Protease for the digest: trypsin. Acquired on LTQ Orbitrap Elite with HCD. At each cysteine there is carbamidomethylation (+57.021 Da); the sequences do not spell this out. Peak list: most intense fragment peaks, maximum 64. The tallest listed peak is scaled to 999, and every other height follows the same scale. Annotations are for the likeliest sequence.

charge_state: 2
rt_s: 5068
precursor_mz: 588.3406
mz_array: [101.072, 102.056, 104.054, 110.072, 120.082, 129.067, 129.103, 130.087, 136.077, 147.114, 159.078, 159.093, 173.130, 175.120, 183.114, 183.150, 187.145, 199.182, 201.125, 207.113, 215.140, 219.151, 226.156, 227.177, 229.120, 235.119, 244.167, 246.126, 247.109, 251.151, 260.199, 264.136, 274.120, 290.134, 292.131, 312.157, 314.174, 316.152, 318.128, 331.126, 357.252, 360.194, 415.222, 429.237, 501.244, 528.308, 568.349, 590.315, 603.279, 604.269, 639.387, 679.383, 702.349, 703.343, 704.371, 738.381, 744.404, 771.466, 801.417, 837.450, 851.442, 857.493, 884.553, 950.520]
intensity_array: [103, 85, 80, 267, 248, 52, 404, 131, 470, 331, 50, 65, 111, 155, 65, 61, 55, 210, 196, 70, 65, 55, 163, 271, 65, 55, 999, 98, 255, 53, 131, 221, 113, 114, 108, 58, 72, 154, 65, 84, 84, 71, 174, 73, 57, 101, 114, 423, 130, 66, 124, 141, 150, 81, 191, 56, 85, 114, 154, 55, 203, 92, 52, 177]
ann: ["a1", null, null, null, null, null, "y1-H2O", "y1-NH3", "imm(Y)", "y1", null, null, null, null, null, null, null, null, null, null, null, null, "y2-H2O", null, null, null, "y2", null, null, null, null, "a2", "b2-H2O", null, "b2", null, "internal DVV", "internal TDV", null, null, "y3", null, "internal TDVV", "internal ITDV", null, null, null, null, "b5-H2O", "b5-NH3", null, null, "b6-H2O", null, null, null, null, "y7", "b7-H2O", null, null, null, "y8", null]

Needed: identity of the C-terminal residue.
It is lysine (K).

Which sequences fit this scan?
QYITDVVIPK
Estimated confidence: confident, 99%

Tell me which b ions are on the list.
b2.

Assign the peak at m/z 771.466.
m/z 771.466, ion y7, the last 7 residues (TDVVIPK), charge 1+.

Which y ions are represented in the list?
y1, y2, y3, y7 and y8.

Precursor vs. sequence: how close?
The m/z should be 588.3372 in theory, so the error is +5.8 ppm.